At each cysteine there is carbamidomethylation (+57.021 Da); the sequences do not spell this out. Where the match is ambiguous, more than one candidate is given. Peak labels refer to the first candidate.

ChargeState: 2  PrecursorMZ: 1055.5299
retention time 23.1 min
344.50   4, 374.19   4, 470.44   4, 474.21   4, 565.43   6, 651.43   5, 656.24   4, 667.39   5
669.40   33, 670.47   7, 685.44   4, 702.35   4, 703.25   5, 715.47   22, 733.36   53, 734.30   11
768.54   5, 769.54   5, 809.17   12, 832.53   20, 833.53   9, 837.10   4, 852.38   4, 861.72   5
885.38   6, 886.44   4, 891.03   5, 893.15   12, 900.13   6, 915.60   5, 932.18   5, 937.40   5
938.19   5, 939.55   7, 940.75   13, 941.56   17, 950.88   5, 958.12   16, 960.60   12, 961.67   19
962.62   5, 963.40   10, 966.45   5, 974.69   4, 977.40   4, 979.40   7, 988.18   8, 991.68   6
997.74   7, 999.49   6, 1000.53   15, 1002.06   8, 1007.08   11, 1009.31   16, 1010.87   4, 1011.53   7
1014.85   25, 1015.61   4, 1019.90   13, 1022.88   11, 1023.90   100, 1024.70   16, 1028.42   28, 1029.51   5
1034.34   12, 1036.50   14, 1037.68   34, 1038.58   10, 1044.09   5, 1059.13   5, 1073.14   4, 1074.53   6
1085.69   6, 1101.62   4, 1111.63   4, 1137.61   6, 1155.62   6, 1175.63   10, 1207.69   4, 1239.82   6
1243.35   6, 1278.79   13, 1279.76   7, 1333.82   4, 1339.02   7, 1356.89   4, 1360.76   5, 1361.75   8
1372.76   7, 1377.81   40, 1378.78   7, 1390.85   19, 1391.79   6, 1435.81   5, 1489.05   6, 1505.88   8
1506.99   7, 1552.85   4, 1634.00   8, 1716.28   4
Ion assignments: 565.43 [y5], 733.36 [y7 +PA], 832.53 [y8 +V], 1175.63 [y11 +NND], 1390.85 [y13 +SK], 1505.88 [y14 +D], 1634.00 [y15 +Q], 1278.79 [b11], 1377.81 [b12 +V], 715.47 [y7-H2O], 1372.76 [y13-H2O], 702.35 [b6-H2O], 1360.76 [b12-NH3], 734.30 [y7 isotope], 833.53 [y8 isotope], 1279.76 [b11 isotope], 1378.78 [b12 isotope], 1391.79 [y13 isotope], 1506.99 [y14 isotope]
Putative peptide: YLTVQDSKNNDVPAGIM(ox)TK
Match confidence: 0.99
Precursor error: +1.9 ppm | Matched intensity: 26% | Bonds covered: 7 of 18 | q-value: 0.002 | Taxon: Staphylococcus aureus | Precursor neutral mass: 2109.045 Da

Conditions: The analysed material came from Staphylococcus aureus. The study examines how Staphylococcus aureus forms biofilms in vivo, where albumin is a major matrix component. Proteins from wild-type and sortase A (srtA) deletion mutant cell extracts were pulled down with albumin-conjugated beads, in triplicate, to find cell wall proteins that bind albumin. Recorded for this sample: genotype: wild type; treatment: albumin bait; extract: albumin pull-down. enzyme=trypsin. Instrument: LTQ Orbitrap Elite (fragmentation by CID). MS2 resolution: low (0.5 m/z tolerance).